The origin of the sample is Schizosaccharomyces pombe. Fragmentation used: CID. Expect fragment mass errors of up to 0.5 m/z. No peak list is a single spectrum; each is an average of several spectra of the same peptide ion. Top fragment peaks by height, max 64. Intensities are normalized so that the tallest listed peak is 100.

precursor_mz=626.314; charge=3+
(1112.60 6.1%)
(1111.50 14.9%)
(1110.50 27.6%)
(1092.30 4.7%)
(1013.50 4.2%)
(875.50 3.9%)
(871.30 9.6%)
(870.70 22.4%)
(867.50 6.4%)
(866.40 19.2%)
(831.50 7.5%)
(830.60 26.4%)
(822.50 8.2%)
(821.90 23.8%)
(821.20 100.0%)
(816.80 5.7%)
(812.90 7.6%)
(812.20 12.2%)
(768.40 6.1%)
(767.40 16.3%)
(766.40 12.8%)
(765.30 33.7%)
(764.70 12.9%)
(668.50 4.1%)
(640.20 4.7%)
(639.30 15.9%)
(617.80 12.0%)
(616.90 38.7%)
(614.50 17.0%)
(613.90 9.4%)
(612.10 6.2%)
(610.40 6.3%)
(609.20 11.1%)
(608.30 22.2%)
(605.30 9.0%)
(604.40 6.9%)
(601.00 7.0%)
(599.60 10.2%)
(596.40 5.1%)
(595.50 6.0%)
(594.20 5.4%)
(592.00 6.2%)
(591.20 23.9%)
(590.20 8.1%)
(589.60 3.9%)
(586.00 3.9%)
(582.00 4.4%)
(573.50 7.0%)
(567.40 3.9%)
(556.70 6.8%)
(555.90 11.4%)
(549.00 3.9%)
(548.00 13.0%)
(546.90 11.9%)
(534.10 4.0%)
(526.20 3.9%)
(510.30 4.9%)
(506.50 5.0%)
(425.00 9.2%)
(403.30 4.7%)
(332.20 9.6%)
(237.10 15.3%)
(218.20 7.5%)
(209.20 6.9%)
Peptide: HVLC[Carbamidomethyl]EKPFTPTYGEAK (99%)
Mods: carbamidomethylation on C4; Monoisotopic mass: 1875.9189 Da; Intensity explained: 51%; Protein: Uncharacterized oxidoreductase C26H5.09c (SPAC26H5.09c, O13991); Position in protein: 94-109; Taxon: Schizosaccharomyces pombe; Stretches of unproven order: Y12-E14, A15-K16
Annotation: {"a2": 209.20, "y2": 218.20, "b2": 237.10, "b3-18": 332.20, "b4": 510.30, "y10^2": 555.90, "y5": 567.40, "b10^2": 605.30, "b5": 639.30, "b5 iso1": 640.20, "y13^2": 764.70, "y7": 765.30, "y7 iso1": 766.40, "b6": 767.40, "b6 iso1": 768.40, "y14^2": 821.20, "b14^2": 830.60, "y8": 866.40, "y8 iso1": 867.50, "y15^2": 870.70, "y9": 1013.50, "y10": 1110.50, "y10 iso1": 1111.50}